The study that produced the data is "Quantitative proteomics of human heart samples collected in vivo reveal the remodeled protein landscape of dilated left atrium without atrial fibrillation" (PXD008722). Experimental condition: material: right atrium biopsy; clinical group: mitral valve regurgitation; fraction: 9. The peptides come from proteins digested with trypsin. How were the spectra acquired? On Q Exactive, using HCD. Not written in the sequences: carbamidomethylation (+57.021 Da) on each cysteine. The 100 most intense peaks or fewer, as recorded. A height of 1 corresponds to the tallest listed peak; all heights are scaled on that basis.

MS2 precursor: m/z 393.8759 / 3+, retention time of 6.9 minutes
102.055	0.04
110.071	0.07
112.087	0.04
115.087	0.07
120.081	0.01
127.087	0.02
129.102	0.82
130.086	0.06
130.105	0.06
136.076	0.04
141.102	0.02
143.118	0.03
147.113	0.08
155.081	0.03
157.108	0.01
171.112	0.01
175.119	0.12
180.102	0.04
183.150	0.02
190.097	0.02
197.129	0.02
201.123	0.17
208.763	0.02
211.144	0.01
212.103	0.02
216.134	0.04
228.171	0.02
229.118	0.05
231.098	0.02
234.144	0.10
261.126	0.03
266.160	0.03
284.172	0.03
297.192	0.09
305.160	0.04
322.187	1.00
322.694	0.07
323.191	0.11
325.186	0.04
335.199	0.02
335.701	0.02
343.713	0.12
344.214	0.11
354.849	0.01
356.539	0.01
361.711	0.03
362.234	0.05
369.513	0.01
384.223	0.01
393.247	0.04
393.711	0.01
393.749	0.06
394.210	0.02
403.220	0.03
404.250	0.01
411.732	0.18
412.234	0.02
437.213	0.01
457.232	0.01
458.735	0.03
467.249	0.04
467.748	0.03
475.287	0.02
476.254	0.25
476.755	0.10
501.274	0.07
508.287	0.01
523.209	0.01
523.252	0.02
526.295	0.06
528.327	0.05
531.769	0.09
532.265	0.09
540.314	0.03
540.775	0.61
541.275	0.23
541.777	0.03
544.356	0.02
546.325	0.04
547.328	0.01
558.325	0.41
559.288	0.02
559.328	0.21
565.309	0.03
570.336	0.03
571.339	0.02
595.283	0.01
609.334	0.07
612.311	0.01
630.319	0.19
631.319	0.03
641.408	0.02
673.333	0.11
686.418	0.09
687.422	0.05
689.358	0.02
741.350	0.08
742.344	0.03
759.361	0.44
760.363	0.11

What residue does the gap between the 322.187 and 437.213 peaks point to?
That is a gap of 115.026, so it matches aspartate (D) (residue mass 115.027).

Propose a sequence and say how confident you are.
VEETRKDFR (99%)

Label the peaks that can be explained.
y(2) 322.187 | y(8)(2+) 540.775 | y(7)(2+) 476.254 | y(8)(2+) isotope 541.275 | y(6)(2+) 411.732 | a(2) 201.123 | y(1) 175.119 | y(2) isotope 323.191 | y(7)(2+) isotope 476.755 | y(8)-H2O(2+) 531.769 | int TRKD 501.274 | b(2) 229.118 | E immonium 102.055 | y(2)-NH3 305.160 | y(7)-H2O(2+) 467.249 | R-NH3 immonium 112.087 | y(6)-NH3(2+) 403.220 | y(8)(2+) 2nd isotope 541.777 | y(7)-H2O(2+) isotope 467.748 | y(4) 565.309 | y(6)(2+) isotope 412.234 | y(3) 437.213 | F immonium 120.081 | y(1)-H2O 157.108

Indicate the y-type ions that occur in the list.
y1, y2, y3, y4, y6, y7 and y8.

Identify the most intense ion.
Assignment for m/z 322.187: y(2), i.e. the last 2 residues (FR), charge 1+.

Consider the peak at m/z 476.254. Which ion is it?
m/z 476.254 is labelled y(7)(2+), which refers to the last 7 residues (ETRKDFR), charge 2+.

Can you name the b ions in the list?
b2.